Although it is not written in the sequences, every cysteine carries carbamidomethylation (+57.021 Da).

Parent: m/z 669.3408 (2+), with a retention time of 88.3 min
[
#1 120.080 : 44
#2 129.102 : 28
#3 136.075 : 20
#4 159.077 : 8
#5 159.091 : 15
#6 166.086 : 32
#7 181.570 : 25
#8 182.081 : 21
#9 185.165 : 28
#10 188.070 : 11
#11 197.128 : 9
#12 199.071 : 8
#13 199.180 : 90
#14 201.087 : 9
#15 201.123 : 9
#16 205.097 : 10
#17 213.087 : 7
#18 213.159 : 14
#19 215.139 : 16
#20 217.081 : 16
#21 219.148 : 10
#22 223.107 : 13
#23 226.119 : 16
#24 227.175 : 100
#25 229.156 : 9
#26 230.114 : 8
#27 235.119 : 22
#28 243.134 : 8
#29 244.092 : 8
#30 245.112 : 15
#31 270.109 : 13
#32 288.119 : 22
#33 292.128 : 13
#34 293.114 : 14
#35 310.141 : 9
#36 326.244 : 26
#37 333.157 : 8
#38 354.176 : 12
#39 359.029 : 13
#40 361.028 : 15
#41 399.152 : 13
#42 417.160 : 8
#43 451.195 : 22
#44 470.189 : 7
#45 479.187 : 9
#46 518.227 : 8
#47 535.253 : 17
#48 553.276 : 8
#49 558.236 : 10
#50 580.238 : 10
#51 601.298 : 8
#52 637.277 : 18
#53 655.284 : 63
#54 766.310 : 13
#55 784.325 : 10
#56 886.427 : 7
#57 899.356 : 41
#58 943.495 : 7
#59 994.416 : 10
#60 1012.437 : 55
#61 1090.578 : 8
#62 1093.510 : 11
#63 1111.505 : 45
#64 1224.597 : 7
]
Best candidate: LLVIDEPHTDW
P(correct): 99%
Molecular formula: C62H92N14O19
Monoisotopic mass: 1336.6663 Da
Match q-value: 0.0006
Source protein: Synapsin-1 (SYN1, P17600)
Residues: 116-126
Protein's organism: Homo sapiens
Observed mass: 1336.667 Da
Labelled peaks:
159.091,imm. W
185.165,LV-CO internal
199.071,TD-H2O internal
199.180,a2+
205.097,y1+
213.159,LV internal
217.081,TD internal
227.175,b2+
235.119,PH internal
326.244,b3+
451.195,PHTD internal
479.187,DEPH internal
558.236,y4+
637.277,y5-H2O+
655.284,y5+
766.310,y6-H2O+
784.325,y6+
899.356,y7+
1012.437,y8+
1111.505,y9+
1224.597,y10+

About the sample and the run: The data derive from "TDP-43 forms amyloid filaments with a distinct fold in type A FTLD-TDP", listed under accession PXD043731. Biological source: Homo sapiens. The proteins had been digested by chymotrypsin. MS instrument: Orbitrap Eclipse | fragmentation: HCD.